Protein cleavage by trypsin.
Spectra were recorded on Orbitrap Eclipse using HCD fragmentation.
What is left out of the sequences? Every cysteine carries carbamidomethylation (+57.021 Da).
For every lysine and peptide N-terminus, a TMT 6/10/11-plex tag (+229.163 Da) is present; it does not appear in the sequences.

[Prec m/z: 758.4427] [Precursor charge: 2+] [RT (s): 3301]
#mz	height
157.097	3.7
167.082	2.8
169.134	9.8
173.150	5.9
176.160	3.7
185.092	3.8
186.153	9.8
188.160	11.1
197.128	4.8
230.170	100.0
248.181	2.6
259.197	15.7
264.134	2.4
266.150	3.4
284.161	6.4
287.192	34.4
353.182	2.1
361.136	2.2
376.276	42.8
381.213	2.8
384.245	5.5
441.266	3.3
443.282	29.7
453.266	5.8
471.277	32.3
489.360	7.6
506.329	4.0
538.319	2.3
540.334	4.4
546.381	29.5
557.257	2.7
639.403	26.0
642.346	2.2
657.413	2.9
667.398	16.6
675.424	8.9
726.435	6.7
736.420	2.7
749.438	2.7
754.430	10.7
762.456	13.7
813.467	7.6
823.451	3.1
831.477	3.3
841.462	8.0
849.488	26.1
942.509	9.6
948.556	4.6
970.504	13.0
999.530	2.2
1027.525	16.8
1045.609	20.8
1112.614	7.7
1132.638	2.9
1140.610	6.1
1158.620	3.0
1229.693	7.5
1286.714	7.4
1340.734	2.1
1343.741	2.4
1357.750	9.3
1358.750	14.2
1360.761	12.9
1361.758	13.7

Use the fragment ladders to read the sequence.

A neutral mass of 1514.871 Da follows from the precursor at m/z 758.4427 with charge 2+.

y series, read from the C-terminus, beginning at water plus a proton (19.018):
y1 376.276: +357.258 = K(+229.16)
y2 489.360: +113.084 = L/I
y3 546.381: +57.021 = G
y4 675.424: +129.043 = E
y5 762.456: +87.032 = S
y6 849.488: +87.032 = S
y7 948.556: +99.068 = V
y8 1045.609: +97.053 = P
y9 1132.638: +87.029 = S
y10 1229.693: +97.055 = P
From: last y ion; to: whole peptide (MH+); difference: 286.19 = G with the terminal +229.16

Series: b; read from: N-terminus; start: a proton (1.007):
b1 287.192: +286.185 = G with the terminal +229.16
b2 384.245: +97.053 = P
b3 471.277: +87.032 = S
b5 667.398: +196.121 = tentatively P + V, order unknown
b6 754.430: +87.032 = S
b7 841.462: +87.032 = S
b8 970.504: +129.042 = E
b9 1027.525: +57.021 = G
b10 1140.610: +113.085 = L/I
Step from the final b ion to the whole peptide (MH+ - H2O): 357.26 = K(+229.16)

Assigned peptide GPSPVSSEGIK, theoretical mass 1514.871 Da. These steps cannot tell L from I.

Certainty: very high, 99%
Marked peaks: int PS-CO 157.097, int PS-H2O 167.082, int PV-CO 169.134, int PS 185.092, int PV 197.128, intact tag 230.170, a1 259.197, int SPV-H2O 266.150, int SPV 284.161, b1 287.192, int SSEG 361.136, y1 376.276, int PSPV 381.213, b2 384.245, a3 443.282, b3-H2O 453.266, b3 471.277, y2 489.360, y3 546.381, int PVSSEG 557.257, a5 639.403, y4-H2O 657.413, b5 667.398, y4 675.424, a6 726.435, b6-H2O 736.420, parent-H2O^2+ 749.438, b6 754.430, y5 762.456, a7 813.467, b7-H2O 823.451, y6-H2O 831.477, b7 841.462, y6 849.488, a8 942.509, y7 948.556, b8 970.504, a9 999.530, b9 1027.525, y8 1045.609, a10 1112.614, y9 1132.638, b10 1140.610, y10 1229.693